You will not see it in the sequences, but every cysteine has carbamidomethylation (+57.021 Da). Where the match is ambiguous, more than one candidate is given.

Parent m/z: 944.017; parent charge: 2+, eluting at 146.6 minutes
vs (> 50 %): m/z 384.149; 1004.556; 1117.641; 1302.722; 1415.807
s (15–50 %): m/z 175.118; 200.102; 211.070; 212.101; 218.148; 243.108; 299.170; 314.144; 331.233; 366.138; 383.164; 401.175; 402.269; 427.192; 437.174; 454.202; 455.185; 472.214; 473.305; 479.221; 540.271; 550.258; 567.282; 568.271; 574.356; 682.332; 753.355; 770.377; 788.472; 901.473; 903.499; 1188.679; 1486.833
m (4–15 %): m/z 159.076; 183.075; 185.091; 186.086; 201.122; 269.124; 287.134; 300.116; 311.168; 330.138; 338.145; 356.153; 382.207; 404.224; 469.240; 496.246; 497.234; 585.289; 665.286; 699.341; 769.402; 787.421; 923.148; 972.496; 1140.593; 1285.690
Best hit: ASAGNALNAITDTITAALAK
P(correct): 99%
Modifications: none; Chemical formula: C80H139N23O29; Matched intensity: 72%; Bonds covered: 14 of 19; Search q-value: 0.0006; Order taken from the database: A1-S2, A3-G4, D12-I14, A19-K20
Peak annotations: 1302.722 is y13, 1004.556 is y10, 1117.641 is y11, 1415.807 is y14, 384.149 is b5-NH3, 455.185 is b6-NH3, 1188.679 is y12, 243.108 is int. AGN, 472.214 is b6, 574.356 is y6, 218.148 is y2, 568.271 is b7-NH3, 402.269 is y4, 401.175 is b5, 299.170 is int. NAL, 331.233 is y3, 1486.833 is y15, 770.377 is b9, 383.164 is b5-H2O, 473.305 is y5, 314.144 is int. AGNA, 753.355 is b9-NH3, 212.101 is b3-H2O, 454.202 is b6-H2O, 903.499 is y9, 567.282 is b7-H2O, 585.289 is b7, 201.122 is y2-NH3, 330.138 is int. SAGN, 287.134 is b4, 159.076 is b2, 1285.690 is y13-NH3, 186.086 is int. NA, 699.341 is b8, 269.124 is b4-H2O

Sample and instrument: Digest: trypsin. Spectra from Q Exactive.